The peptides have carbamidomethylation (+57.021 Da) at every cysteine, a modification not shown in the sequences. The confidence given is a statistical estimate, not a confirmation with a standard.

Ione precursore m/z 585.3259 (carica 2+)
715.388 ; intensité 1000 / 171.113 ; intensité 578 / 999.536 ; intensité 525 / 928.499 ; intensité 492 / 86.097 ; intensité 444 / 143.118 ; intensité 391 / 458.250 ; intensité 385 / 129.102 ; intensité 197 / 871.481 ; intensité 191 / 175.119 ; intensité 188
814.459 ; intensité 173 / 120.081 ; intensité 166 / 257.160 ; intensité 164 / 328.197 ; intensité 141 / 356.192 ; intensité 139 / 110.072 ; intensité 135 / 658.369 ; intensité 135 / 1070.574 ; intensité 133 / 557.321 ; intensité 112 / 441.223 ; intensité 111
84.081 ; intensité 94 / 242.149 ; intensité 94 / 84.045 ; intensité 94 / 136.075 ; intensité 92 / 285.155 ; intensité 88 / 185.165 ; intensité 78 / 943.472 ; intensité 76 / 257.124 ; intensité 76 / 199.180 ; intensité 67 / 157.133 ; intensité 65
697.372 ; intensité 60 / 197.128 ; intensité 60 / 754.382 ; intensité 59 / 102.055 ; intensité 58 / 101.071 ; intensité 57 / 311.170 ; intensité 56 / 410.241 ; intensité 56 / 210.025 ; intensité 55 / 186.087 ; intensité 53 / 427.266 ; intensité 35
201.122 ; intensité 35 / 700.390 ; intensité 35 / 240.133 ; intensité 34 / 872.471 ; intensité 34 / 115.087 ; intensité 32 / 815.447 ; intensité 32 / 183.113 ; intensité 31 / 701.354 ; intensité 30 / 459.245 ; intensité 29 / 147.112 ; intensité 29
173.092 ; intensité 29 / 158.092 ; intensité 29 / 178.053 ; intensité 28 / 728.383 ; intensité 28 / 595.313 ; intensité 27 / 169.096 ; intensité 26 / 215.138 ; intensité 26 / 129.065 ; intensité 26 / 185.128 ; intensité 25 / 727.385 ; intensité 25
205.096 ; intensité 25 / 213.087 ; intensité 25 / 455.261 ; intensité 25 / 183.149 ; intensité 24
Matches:
- VAAGGVGTVPWR (99%)
Modifications: none
Mass error: +1.7 ppm
Explained intensity: 69%
Bonds covered: 10 of 11
Taxon: Amycolatopsis mediterranei
Order not shown by the fragments: P10-W11
Fragment matches:
101.071 → int(AG-CO)
129.065 → int(AG)
143.118 → a2
158.092 → y1-NH3
171.113 → b2
175.119 → y1
183.113 → int(TV-H2O)
186.087 → int(AGG)
197.128 → int(VP)
201.122 → int(TV)
242.149 → b3
257.124 → int(AAGG)
285.155 → int(AGGV)
328.197 → a5
356.192 → b5
427.266 → a6
441.223 → y3-NH3
455.261 → b6
458.250 → y3
557.321 → y4
595.313 → b8-H2O
658.369 → y5
697.372 → y6-H2O
715.388 → y6
814.459 → y7
871.481 → y8
928.499 → y9
999.536 → y10
1070.574 → y11

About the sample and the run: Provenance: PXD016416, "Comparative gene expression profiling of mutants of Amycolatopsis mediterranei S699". Sampled organism(s): Amycolatopsis mediterranei S699. Recorded for this sample: material: cells. Cleaved with trypsin. Instrument = Q Exactive.